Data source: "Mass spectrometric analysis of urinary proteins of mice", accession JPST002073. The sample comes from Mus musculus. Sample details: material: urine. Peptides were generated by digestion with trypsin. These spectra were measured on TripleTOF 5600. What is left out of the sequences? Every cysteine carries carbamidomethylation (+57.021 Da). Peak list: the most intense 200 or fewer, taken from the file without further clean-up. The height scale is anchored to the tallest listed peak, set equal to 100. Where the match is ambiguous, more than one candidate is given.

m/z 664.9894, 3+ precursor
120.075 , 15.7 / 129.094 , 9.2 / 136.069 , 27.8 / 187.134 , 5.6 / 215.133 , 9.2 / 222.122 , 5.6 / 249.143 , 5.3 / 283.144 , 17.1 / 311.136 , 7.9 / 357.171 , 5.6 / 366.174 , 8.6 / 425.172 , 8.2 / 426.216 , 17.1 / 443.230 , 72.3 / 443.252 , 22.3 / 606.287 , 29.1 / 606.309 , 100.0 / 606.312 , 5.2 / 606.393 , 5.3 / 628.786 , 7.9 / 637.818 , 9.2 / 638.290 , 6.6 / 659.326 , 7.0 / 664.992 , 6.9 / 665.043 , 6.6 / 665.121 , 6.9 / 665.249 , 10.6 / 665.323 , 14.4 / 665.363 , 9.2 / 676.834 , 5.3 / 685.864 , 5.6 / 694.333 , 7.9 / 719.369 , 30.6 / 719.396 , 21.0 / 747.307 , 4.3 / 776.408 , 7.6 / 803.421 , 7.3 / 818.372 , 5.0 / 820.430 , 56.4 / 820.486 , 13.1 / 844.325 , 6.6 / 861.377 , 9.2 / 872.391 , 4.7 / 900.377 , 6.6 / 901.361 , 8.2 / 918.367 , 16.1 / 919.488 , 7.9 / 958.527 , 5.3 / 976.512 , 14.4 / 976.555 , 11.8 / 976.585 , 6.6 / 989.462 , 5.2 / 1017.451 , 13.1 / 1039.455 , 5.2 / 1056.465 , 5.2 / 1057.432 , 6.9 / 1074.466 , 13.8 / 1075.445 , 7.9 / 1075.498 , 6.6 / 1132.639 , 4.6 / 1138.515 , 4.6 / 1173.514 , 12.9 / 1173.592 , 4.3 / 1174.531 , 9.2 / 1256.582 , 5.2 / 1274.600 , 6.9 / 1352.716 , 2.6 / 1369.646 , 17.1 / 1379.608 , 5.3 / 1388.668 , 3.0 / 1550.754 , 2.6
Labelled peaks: {"443.230": "y4", "222.122": "y4++", "606.309": "y5 +Y", "719.396": "y6 +L", "820.430": "y7 +T", "919.488": "y8 +V", "976.512": "y9 +G", "1352.716": "y13", "311.136": "b2 +FY", "918.367": "b8", "1017.451": "b9 +V", "1074.466": "b10 +G", "1173.514": "b11 +V", "426.216": "y4-NH3", "803.421": "y7-NH3", "958.527": "y9-H2O", "1550.754": "y15-H2O", "844.325": "b7-NH3", "1057.432": "b10-NH3", "1256.582": "b12-H2O", "1369.646": "b13-H2O", "283.144": "a2", "664.992": "prec+++"}
Shortlist:
#1 FYNSEGYGVGVTLYPNGR | 0.99
PTMs: none
Molecular formula: C91H129N23O28
Monoisotopic mass: 1991.9377 Da
Share of listed intensity explained: 50%
Source protein: Meprin A subunit alpha (Mep1a, P28825)
Protein positions: 458-475
Species: Mus musculus
Measured neutral mass: 1991.946 Da